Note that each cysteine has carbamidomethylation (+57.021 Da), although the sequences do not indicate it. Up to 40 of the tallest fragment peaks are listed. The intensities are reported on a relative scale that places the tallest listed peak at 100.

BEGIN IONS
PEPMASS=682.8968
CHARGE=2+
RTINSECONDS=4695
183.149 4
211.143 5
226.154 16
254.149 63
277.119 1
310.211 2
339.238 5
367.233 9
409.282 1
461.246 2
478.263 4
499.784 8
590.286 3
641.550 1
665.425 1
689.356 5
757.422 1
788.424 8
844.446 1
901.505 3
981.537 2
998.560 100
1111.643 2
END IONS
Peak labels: int(IP-CO) 183.15, int(IP) 211.14, a2 226.15, b2 254.15, int(PIV) 310.21, a3 339.24, b3 367.23, int(PIVV) 409.28, y4 461.25, y9²⁺ 499.78, y5 590.29, y6 689.36, y7 788.42, y8 901.51, y9-NH3 981.54, y9 998.56, y10 1111.64
Peptide matches:
1. [Carbamyl]-PLIPIVVEQTGR - 0.99
Modifications: carbamylation on the N-terminus
Chemical formula: C61H105N17O18
Monoisotopic mass: 1363.7823 Da
Error: -2.4 ppm
Matched intensity: 96%
Backbone bonds with an ion: 7 of 11
Source protein: ATP-dependent Clp protease proteolytic subunit, mitochondrial (CLPP, Q16740)
Taxon: Homo sapiens
Neutral mass: 1363.779 Da

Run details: The sample comes from Homo sapiens. Experimental condition: strain: BT-474; material: cultured breast cancer cells; extract: full proteome, hydrophilic strong anion exchange fractionation; fraction: 4. The technique used to fragment the peptides was HCD.